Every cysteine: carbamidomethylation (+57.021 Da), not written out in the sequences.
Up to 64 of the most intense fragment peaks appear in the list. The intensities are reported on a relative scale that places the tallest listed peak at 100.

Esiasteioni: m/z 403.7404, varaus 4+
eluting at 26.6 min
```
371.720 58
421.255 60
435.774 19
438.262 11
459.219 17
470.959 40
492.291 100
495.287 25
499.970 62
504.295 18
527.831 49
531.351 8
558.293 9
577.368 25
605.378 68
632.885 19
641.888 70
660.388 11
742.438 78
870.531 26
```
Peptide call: NSKEVALKHLAFVR (very strong, 99%)
PTMs: none; Precursor error: +4.2 ppm; Intensity explained: 96%; Backbone bonds with an ion: 10 of 13; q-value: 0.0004; Neutral mass: 1610.932 Da
Peak assignments:
371.72  y6(2+)
421.26  y3
435.77  y7(2+)
459.22  b4
470.96  y12(3+)
492.29  y4
495.29  b9-18(2+)
499.97  y13(3+)
504.30  b9(2+)
527.83  y9(2+)
558.29  b5
577.37  y10(2+)
605.38  y5
632.89  y11-18(2+)
641.89  y11(2+)
742.44  y6
870.53  y7

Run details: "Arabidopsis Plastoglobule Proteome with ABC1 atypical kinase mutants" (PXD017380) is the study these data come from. The sample comes from Arabidopsis thaliana. Sample conditions: strain: Col-0; time: 2.5 weeks growth; medium: soil, 16 hour photoperiod. Protein cleavage by trypsin. Spectrometer: Q Exactive.